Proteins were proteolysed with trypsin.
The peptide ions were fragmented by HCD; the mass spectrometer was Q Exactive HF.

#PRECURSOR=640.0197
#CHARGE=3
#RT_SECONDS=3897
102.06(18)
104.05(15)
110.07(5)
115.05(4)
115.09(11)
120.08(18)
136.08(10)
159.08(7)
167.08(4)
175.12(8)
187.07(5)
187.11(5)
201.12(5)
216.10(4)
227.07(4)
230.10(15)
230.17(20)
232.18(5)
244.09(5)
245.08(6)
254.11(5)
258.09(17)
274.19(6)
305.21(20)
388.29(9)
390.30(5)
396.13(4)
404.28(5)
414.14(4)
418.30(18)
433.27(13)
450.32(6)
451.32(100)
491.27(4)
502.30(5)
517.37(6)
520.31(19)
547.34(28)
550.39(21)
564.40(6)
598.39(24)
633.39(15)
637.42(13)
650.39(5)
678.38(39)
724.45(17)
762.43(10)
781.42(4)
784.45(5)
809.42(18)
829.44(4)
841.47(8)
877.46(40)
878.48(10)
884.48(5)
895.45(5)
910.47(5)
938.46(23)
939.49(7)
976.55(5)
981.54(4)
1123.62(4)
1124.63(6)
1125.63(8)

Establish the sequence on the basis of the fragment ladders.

Precursor m/z 640.0197, charge 3+, neutral mass 1917.037 Da.

The y ions, taken from the C-terminus, build up from water plus a proton (19.018):
y1 451.32: +432.30 = K(+304.21)
y2 598.39: +147.07 = F
y? 784.45: +186.06 = a gap consistent with W, or A + D, or E + G
y? 841.47: +57.02 = G
Intact peptide (MH+) less the final y ion: 1076.57 = unidentified residues

For the b series, read from the N-terminus and start from a proton (1.007):
b1 433.27: +432.26 = Q with the terminal +304.21
b2 520.31: +87.04 = S
b3 633.39: +113.08 = L/I
b4 762.43: +129.04 = E
b5 877.46: +115.03 = D

The complement of y 841.47 lies 200.12 from b 877.46: a gap consistent with L/I + S, or T + V

That gives (tmtpro)-QSLED[200.12 Da]G[186.06 Da]FK(tmtpro); these steps do not settle the rest. L = Leu or Ile.

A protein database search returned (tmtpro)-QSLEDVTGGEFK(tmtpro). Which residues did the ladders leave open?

VT weighs 200.116, for the gap of 200.12.
GE weighs 186.064, for the gap of 186.06.
The peptide's calculated mass is 1917.034 Da.

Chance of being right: 99%
Peak assignments:
102.06	immonium E
120.08	immonium F
216.10	internal TGG
244.09	internal GGE
305.21	cleaved tag
433.27	b1
451.32	y1
502.30	b2-H2O
520.31	b2
598.39	y2
633.39	b3
762.43	b4
784.45	y4
841.47	y5
877.46	b5